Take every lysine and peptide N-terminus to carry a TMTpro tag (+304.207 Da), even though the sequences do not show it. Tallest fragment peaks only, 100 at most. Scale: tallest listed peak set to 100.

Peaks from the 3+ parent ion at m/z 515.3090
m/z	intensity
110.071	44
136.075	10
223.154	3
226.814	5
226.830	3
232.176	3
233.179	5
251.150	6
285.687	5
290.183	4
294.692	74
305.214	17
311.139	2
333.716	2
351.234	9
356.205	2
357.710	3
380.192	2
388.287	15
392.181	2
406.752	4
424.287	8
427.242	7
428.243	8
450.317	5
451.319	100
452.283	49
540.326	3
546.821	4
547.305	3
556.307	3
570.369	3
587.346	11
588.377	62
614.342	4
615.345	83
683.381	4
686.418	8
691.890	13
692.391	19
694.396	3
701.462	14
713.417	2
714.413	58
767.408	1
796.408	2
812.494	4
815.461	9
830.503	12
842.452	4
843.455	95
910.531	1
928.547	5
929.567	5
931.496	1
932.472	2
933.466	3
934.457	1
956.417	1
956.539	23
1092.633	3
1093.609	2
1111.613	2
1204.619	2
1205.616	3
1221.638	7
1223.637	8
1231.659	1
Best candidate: FYVELHK, probability 99%
Modified residues: only the fixed ones; Calculated monoisotopic mass: 1542.9055 Da; Backbone bonds with an ion: 6 of 6; Precursor neutral mass: 1542.905 Da; Residues whose order the peaks leave open: none
Assigned peaks: 451.32 [y1], 588.38 [y2], 294.69 [y2^2+], 701.46 [y3], 351.23 [y3^2+], 830.50 [y4], 929.57 [y5], 1092.63 [y6], 546.82 [y6^2+], 452.28 [b1], 615.35 [b2], 714.41 [b3], 843.46 [b4], 956.54 [b5], 547.31 [b6^2+], 570.37 [y2-H2O], 812.49 [y4-H2O], 406.75 [y4-H2O^2+], 424.29 [a1], 587.35 [a2], 686.42 [a3], 815.46 [a4], 928.55 [a5], 223.15 [int(LH-CO)], 251.15 [int(LH)], 380.19 [int(ELH)], 392.18 [int(YVE)], 110.07 [immonium H], 136.08 [immonium Y], 305.21 [cleaved tag]

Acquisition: Protein digestion was performed with trypsin. The peptides were measured on Orbitrap Fusion Lumos.